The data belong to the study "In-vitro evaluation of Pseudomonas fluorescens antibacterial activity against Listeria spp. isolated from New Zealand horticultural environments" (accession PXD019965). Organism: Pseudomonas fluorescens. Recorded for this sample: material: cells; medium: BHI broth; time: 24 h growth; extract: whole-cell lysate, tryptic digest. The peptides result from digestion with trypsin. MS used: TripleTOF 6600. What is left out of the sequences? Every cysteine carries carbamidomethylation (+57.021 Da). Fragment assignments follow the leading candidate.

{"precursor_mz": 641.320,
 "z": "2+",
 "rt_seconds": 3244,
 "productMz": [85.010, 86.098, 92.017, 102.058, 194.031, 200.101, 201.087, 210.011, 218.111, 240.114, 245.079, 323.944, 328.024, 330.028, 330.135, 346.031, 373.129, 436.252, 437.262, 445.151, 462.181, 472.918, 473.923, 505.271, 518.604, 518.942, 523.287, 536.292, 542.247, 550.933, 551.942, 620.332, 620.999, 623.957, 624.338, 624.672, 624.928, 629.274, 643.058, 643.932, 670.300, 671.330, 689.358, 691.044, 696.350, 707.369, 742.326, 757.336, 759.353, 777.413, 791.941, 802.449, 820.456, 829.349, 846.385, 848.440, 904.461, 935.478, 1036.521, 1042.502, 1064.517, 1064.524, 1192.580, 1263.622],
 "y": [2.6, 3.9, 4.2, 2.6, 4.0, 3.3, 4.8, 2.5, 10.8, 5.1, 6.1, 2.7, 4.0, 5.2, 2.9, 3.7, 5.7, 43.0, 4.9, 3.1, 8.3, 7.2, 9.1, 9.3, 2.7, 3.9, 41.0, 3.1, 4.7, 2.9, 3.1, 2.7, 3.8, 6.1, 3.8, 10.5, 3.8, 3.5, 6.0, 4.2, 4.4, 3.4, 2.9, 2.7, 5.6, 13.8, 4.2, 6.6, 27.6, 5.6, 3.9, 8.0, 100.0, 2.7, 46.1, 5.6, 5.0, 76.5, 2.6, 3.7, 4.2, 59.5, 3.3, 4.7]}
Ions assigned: 218.111 -> y2 +QA, 462.181 -> y4 +DE, 759.353 -> y7 +PSI, 846.385 -> y8 +S, 1042.502 -> y10 +PV, 436.252 -> b5, 523.287 -> b6 +S, 620.332 -> b7 +P, 707.369 -> b8 +S, 820.456 -> b9 +I, 935.478 -> b10 +D, 1064.524 -> b11 +E, 1192.580 -> b12 +Q, 200.101 -> y2-H2O, 201.087 -> y2-NH3, 330.135 -> y3-NH3, 445.151 -> y4-NH3, 742.326 -> y7-NH3, 829.349 -> y8-NH3, 505.271 -> b6-H2O, 689.358 -> b8-H2O, 802.449 -> b9-H2O, 1036.521 -> a11, 542.247 -> int PSIDE, 670.300 -> int PSIDEQ, 86.098 -> imm L/I
Potential peptides:
- APAPVSPSIDEQA (99%)
Elemental formula: C55H88N14O21 | Theoretical neutral mass: 1280.6248 Da | Explained intensity: 74% | Species: Pseudomonas fluorescens | Order not shown by the fragments: A1-A3, P4-V5